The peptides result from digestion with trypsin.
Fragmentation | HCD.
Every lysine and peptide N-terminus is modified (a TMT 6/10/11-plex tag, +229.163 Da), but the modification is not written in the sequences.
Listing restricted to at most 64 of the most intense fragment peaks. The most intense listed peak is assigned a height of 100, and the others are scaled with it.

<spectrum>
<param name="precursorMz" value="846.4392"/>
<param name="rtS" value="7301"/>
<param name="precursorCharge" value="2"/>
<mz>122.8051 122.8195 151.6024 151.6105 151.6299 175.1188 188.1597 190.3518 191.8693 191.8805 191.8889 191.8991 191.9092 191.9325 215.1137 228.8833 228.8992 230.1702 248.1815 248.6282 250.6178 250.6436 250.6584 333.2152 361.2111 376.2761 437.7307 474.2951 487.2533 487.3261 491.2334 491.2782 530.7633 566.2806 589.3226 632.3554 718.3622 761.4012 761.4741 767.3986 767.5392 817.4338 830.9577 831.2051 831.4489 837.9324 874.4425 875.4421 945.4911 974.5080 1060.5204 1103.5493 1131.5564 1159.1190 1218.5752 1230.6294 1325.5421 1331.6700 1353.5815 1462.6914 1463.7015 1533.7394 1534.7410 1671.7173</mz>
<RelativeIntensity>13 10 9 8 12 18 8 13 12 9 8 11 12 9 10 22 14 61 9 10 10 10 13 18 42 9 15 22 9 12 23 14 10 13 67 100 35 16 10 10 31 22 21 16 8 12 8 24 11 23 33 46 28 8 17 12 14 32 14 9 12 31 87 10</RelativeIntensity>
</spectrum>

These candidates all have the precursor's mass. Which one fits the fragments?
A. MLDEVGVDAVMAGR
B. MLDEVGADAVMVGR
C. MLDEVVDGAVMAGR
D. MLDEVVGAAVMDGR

Select B (MLDEVGADAVMVGR). b and y ions that find a matching peak: 12 for A, 16 for B, 11 for C and 11 for D.

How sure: confident
Matched peaks:
632.3554: y6
589.3226: b3
230.1702: cleaved tag
1103.5493: y11
361.2111: b1
718.3622: b4
1060.5204: b8
1331.6700: y13
1131.5564: b9
875.4421: y9
974.5080: y10
474.2951: b2
817.4338: b5
333.2152: a1
175.1188: y1
1218.5752: y12
1230.6294: b10
945.4911: b7
215.1137: y2-NH3